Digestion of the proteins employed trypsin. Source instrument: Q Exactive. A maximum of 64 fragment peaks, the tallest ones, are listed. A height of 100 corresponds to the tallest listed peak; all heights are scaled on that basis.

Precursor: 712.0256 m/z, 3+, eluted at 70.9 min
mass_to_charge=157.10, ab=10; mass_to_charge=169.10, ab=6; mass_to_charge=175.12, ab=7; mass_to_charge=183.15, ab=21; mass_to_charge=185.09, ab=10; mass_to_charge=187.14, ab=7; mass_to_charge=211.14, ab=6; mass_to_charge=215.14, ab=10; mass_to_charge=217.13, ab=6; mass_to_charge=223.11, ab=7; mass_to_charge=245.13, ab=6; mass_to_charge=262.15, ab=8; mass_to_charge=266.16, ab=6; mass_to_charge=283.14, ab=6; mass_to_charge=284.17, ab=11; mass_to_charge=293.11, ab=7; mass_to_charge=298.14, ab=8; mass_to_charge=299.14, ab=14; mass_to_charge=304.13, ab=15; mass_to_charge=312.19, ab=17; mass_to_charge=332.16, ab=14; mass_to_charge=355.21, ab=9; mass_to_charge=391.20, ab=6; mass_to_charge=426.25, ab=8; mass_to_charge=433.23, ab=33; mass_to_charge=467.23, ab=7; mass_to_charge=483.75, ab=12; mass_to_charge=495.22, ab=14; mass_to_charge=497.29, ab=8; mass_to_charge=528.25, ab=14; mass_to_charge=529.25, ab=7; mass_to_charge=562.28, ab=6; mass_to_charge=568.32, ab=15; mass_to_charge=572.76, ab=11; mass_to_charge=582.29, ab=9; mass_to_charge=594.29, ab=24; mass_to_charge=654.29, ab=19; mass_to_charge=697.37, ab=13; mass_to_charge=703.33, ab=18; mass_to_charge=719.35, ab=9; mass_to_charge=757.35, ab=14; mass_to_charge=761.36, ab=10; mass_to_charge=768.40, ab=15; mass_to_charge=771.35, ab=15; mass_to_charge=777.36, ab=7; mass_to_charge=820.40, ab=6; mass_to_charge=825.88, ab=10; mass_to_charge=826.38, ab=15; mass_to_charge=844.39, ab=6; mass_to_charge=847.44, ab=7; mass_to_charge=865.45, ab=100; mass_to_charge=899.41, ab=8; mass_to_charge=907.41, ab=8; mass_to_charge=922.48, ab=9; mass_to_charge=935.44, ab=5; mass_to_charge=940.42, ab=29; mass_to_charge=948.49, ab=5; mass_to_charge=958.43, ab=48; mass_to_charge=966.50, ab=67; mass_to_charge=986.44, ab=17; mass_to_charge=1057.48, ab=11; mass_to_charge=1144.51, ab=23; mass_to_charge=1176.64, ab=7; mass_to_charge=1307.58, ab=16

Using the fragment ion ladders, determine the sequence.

For the precursor at m/z 712.0256 in charge state 3+, the neutral mass is 2133.055 Da.

y ions in order from the C-terminus, measured from water plus a proton (19.018):
y2 284.17: +265.15 = tentatively H + K, order unknown
y3 355.21: +71.04 = A
y4 426.25: +71.04 = A
y5 497.29: +71.04 = A
y6 568.32: +71.03 = A
y7 697.37: +129.05 = E
y8 768.40: +71.03 = A
y9 865.45: +97.05 = P
y10 966.50: +101.05 = T
y12 1176.64: +210.14 = tentatively L/I + P, order unknown
From the last y ion to the whole peptide (MH+): 957.42 = a gap, not read here

From the N-terminus, the b series, with one proton (1.007) as its origin:
b2 185.09: +184.08 = tentatively P + S, order unknown
b3 332.16: +147.07 = F
b4 495.22: +163.06 = Y
b5 594.29: +99.07 = V
b6 757.35: +163.06 = Y
b7 844.39: +87.04 = S
b8 958.43: +114.04 = N

These singly charged ions give only part of the sequence: [184.08]FYVYSN[210.14]TPAEAAAA[265.15].

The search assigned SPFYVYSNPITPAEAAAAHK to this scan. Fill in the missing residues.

184.08 Da is SP, whose residues add up to 184.085.
210.14 Da is PI, whose residues add up to 210.137.
265.15 Da is HK, whose residues add up to 265.154.
Whole peptide: calculated 2133.053 Da, measured 2133.055.

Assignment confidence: 98%
Fragment ions:
157.10  a2
169.10  int PA
183.15  int PI-28
185.09  b2
187.14  int IT-28
211.14  int PI
215.14  int IT
217.13  int PF-28
245.13  int PF
266.16  y2-18
284.17  y2
298.14  int PAE
312.19  int PIT
332.16  b3
355.21  y3
426.25  y4
433.23  y9^2
467.23  a4
483.75  y10^2
495.22  b4
497.29  y5
568.32  y6
594.29  b5
697.37  y7
757.35  b6
768.40  y8
826.38  b7-18
844.39  b7
847.44  y9-18
865.45  y9
940.42  b8-18
948.49  y10-18
958.43  b8
966.50  y10
1176.64  y12